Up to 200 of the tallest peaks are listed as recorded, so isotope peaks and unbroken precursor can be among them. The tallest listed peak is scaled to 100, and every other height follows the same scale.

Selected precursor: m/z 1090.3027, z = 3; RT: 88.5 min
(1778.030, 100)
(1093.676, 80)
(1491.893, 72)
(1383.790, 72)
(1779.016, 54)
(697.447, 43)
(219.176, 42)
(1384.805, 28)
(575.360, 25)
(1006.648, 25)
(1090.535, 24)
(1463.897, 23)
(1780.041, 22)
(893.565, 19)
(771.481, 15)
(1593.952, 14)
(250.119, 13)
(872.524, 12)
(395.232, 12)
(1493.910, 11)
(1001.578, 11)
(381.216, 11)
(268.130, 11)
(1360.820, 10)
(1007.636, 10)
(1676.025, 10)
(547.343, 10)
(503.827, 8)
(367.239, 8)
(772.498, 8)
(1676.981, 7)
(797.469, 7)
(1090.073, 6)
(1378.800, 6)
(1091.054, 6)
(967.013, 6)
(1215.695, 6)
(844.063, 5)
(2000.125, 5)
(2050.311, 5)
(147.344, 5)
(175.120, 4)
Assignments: {"575.360": "y5", "771.481": "y7", "872.524": "y8", "1001.578": "y9", "1215.695": "y11", "1383.790": "y13", "1593.952": "y15", "797.469": "y15 2+", "1778.030": "y17", "697.447": "b6", "893.565": "b8", "1006.648": "b9", "503.827": "b9 2+", "1093.676": "b10", "547.343": "b10 2+", "1378.800": "b13", "1491.893": "b14", "1360.820": "b13-H2O", "1463.897": "a14", "395.232": "internal LPSP", "1384.805": "y13 iso1"}
Interpretation: (+57.02)-RLGSLLPVLSPTSLPSPLPATLETPVPAFLK
How sure: doubtful
Lower-ranked matches: -

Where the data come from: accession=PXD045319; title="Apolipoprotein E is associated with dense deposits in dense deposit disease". Species of origin: Homo sapiens. The study compares the glomerular proteome of two forms of C3 glomerulopathy, dense deposit disease and C3 glomerulonephritis, to explain why deposits appear dense only in dense deposit disease. Glomeruli were laser-microdissected from kidney biopsies of patient cases and controls and analysed by label-free LC-MS/MS. Experimental condition: material: laser-microdissected glomeruli (FFPE kidney biopsy); clinical group: C3 glomerulonephritis. The protease here was trypsin.